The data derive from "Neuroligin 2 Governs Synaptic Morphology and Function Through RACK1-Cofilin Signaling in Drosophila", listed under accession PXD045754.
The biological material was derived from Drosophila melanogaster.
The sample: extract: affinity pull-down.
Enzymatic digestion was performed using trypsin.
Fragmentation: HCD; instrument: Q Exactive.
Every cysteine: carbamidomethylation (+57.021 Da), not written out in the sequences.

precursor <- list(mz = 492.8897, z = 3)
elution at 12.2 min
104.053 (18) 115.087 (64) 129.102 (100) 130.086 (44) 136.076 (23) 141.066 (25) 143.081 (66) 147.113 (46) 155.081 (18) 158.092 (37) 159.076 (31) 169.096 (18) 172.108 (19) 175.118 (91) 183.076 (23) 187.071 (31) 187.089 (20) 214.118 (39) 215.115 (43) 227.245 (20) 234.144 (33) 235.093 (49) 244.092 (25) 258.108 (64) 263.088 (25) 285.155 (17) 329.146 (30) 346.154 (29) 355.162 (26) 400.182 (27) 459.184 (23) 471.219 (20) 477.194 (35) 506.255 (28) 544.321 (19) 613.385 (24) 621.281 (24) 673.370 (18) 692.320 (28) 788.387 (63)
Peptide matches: {"AAAADAAGDAADNGTSK": "99%"}
Elemental formula: C57H93N19O27 | Theoretical neutral mass: 1475.6488 Da | Matched intensity: 47% | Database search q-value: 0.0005 | Organism: Drosophila melanogaster | Measured neutral mass: 1475.647 Da | Residues whose order the peaks leave open: A7-A10, N13-T15
Matched peaks: 147.11 [y(1)]; 234.14 [y(2)]; 506.26 [y(5)]; 621.28 [y(6)]; 692.32 [y(7)]; 143.08 [b(2)]; 214.12 [b(3)]; 285.16 [b(4)]; 400.18 [b(5)]; 471.22 [b(6)]; 129.10 [y(1)-H2O]; 130.09 [y(1)-NH3]; 115.09 [a(2)]; 244.09 [int. AGD]; 258.11 [int. AAD]; 329.15 [int. AAAD]